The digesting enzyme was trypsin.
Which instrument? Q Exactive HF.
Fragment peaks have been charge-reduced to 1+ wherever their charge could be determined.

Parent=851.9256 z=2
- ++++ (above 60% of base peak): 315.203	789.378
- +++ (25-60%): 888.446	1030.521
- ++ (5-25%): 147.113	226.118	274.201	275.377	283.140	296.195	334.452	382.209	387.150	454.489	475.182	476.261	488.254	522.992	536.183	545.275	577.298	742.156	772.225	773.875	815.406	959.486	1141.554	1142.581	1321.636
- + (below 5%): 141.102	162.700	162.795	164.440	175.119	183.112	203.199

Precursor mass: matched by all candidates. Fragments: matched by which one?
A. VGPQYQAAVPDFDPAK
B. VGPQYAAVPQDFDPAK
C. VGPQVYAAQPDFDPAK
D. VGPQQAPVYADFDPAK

A fits best. How many b and y ions match? 12 for A, 7 for B, 7 for C and 6 for D.

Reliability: 0.99
Fragment ions:
147.113	y1
226.118	internal-PQ
283.140	internal-GPQ
315.203	y3
382.209	b4
475.182	internal-PDFD
545.275	b5
577.298	y5
773.875	y14^2
789.378	y7
815.406	b8
888.446	y8
959.486	y9
1030.521	y10
1141.554	y11-17
1321.636	y12